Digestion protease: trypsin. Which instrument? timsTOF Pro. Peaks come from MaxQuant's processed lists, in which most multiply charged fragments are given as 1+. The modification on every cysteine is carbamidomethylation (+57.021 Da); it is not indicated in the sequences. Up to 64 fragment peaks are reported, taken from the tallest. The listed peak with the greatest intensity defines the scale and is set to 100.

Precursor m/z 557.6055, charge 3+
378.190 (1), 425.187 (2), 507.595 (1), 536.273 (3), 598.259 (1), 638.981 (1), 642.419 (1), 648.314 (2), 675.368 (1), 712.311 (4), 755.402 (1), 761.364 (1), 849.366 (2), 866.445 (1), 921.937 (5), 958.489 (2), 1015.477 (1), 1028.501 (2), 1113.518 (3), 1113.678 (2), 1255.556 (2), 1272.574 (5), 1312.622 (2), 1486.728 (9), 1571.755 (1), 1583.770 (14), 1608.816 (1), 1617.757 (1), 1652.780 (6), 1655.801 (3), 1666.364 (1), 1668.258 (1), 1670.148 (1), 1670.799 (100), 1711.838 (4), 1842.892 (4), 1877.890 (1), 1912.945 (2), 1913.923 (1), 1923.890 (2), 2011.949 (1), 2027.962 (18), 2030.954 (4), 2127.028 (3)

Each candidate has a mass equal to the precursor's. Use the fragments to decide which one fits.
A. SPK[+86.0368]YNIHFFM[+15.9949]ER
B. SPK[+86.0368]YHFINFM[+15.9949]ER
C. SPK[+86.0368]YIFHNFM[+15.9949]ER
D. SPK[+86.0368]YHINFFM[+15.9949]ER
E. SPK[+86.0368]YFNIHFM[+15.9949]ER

Answer: C, SPK[+86.0368]YIFHNFM[+15.9949]ER. b and y ions matched in the spectrum: 4 for A, 5 for B, 8 for C, 4 for D and 4 for E.

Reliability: probable
Ions assigned: 425.187 = y6²⁺; 536.273 = precursor-CH4SO³⁺; 598.259 = y4; 648.314 = y5-CH4SO; 675.368 = b5; 712.311 = y5; 849.366 = y6; 1255.556 = y9-NH3; 1272.574 = y9; 1486.728 = y10; 1583.770 = y11; 1670.799 = precursor